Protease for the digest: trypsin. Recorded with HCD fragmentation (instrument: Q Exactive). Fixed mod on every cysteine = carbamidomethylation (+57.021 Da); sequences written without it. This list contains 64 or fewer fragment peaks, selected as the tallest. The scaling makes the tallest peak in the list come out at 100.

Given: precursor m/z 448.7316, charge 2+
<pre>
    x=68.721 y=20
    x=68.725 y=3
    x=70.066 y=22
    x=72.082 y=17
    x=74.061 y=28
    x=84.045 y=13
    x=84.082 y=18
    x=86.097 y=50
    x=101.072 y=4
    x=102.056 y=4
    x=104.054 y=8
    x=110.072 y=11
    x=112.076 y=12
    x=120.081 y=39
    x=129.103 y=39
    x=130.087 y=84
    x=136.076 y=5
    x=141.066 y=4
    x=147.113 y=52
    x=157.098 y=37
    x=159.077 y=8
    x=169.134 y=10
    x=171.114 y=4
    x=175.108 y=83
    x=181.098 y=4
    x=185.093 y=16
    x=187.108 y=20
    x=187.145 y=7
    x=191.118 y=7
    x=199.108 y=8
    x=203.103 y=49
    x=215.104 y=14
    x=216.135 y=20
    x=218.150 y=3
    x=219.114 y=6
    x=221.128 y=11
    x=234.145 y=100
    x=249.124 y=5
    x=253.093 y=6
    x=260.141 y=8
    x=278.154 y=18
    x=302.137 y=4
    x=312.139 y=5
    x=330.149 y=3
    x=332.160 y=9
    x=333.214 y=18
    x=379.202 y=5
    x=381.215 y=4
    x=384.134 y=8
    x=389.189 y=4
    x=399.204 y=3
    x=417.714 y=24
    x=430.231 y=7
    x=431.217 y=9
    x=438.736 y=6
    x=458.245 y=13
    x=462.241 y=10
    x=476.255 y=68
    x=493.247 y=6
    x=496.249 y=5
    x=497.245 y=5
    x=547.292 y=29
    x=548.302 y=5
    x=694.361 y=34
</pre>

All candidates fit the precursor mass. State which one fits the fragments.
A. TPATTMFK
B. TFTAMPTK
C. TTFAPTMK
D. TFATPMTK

Option C: TTFAPTMK. Per candidate, the matched b and y ions number 2 for A, 4 for B, 7 for C and 4 for D.

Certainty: very strong
Peak annotations: 147.113 y1; 278.154 y2; 379.202 y3; 476.255 y4; 547.292 y5; 694.361 y6; 203.103 b2; 129.103 y1-H2O; 130.087 y1-NH3; 458.245 y4-H2O; 185.093 b2-H2O; 332.160 b3-H2O; 74.061 a1; 175.108 a2; 171.114 PT-CO internal; 181.098 PT-H2O internal; 191.118 FA-CO internal; 199.108 PT internal; 219.114 FA internal; 221.128 TF-CO internal; 249.124 TF internal; 312.139 PTM-H2O internal; 330.149 PTM internal; 70.066 imm. P; 84.082 imm. K-NH3; 104.054 imm. M; 120.081 imm. F